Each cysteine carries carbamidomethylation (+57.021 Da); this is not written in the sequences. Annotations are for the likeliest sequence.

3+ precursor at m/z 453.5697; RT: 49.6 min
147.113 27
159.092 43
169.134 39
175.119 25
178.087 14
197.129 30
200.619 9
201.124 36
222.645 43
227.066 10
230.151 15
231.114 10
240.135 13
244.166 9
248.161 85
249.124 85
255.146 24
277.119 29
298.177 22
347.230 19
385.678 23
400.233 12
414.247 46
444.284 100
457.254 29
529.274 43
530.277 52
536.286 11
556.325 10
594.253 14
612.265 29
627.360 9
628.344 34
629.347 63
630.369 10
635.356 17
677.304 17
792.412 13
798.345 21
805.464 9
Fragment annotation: 147.113 -> y1 +K, 248.161 -> y2 +T, 347.230 -> y3 +V, 444.284 -> y4 +P, 222.645 -> y4²⁺, 230.151 -> y2-H2O, 227.066 -> b2-H2O, 612.265 -> b5-H2O, 798.345 -> b6-H2O, 298.177 -> PVT internal, 159.092 -> Imm-W
Best candidate: EDQKEWVPVTK
Match confidence: high
PTMs: none
Formula: C61H95N15O20
Precursor error: -0.4 ppm
Bond coverage: 4 of 10
Protein: Small ribosomal subunit protein uS5 (RpS2, Q5UAP3)
Species: Bombyx mori
Observed mass: 1357.687 Da
Stretches of unproven order: E1-V7

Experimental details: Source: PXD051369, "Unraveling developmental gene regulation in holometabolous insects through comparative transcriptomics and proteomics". This one is from Bombyx mori. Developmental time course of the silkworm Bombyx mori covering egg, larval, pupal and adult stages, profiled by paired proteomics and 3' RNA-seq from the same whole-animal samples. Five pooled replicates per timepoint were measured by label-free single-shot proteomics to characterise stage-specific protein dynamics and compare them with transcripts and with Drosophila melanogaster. Sample conditions: material: whole animal; time: pupa, day 3 post-pupation; stage: pupa. Digestion protease: trypsin. The spectra come from Orbitrap Exploris 480, and fragmentation was by HCD.